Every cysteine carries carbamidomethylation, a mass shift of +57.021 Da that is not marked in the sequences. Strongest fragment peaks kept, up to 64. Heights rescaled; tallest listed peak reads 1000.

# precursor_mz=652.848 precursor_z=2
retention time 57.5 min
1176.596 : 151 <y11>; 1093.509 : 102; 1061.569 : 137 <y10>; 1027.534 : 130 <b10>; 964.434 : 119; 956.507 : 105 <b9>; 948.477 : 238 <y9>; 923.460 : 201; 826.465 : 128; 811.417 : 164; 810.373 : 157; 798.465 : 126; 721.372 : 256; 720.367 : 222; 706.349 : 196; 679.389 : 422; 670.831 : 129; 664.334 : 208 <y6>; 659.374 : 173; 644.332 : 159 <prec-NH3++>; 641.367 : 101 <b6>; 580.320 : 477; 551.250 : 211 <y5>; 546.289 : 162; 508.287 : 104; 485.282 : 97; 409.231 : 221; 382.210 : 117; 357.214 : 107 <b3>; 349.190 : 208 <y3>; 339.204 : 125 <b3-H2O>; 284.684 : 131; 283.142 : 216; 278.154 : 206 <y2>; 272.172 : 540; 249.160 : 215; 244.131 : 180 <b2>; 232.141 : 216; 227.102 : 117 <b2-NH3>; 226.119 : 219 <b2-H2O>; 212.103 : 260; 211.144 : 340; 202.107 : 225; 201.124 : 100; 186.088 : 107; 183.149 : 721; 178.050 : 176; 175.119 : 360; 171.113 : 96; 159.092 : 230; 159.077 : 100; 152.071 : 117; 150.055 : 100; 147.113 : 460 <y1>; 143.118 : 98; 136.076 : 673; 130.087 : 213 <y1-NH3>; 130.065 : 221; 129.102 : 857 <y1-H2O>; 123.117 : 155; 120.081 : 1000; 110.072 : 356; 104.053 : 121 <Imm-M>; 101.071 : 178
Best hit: KDIGNIISDAMK
Match probability: 0.99
Alternatives: none in contention
Mods: none
Calculated mass: 1303.6806 Da
Explained intensity: 29%
Backbone bonds with an ion: 8 of 11
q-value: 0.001
Protein: 60 kDa heat shock protein, mitochondrial (Hspd1, P63038)
Organism: Mus musculus
Termini: one end was not made by the enzyme
Order not shown by the fragments: G4-I6, S8-D9

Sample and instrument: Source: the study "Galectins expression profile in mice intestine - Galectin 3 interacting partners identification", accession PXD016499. Species: Mus musculus. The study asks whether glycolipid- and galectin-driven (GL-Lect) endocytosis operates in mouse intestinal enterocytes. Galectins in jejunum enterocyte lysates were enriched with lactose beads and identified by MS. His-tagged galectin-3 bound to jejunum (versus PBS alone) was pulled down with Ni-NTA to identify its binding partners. Experimental condition: strain: C57BL/6; material: jejunum enterocytes. The peptides result from digestion with trypsin. Precursor fragmentation: HCD.